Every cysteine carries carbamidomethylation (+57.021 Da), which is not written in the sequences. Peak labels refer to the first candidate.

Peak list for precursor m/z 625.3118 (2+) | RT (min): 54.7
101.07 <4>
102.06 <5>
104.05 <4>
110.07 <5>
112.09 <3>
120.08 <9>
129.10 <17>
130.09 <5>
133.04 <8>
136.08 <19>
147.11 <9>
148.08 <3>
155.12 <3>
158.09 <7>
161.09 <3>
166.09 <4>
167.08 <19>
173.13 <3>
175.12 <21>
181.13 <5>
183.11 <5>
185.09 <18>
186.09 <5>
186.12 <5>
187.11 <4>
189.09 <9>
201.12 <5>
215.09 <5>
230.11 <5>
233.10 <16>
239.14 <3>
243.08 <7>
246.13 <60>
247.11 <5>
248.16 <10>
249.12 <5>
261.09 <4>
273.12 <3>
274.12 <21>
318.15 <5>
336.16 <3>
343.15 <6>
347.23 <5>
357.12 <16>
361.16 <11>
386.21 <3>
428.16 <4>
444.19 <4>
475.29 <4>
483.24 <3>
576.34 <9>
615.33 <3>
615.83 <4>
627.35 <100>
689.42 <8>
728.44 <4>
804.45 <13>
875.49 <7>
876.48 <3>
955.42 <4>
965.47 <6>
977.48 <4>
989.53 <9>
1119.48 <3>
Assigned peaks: y1 +K (147.11), y2 +T (248.16), y3 +V (347.23), y4 +Q (475.29), y5 +T (576.34), y6 +L (689.42), y7 +D (804.45), y8 +A (875.49), y9 +N (989.53), b2 +EM (261.09), y1-H2O (129.10), y1-NH3 (130.09), b2-H2O (243.08), b3-H2O (357.12), b4-H2O (428.16), a1 (102.06), a2 (233.10), Q immonium (101.07), M immonium (104.05)
Best candidate: EMNADLTQVTK
ID confidence: almost certain
Other possibilities: -
Modifications: none
Molecular formula: C51H88N14O20S
Theoretical neutral mass: 1248.6020 Da
Mass error: +5.6 ppm
Backbone bonds with an ion: 9 of 10
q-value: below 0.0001
From protein: Uso6p (USO6, A0A1D8PK69)
Location: 260-270
Taxon: Candida albicans
Precursor neutral mass: 1248.609 Da
Order not shown by the fragments: E1-M2

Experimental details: The sample was prepared from Candida albicans. Recorded for this sample: material: isolated mitochondria; extract: FASP trypsin digest. The proteins were cleaved with trypsin. Spectra from LTQ Orbitrap Elite, fragmentation method HCD.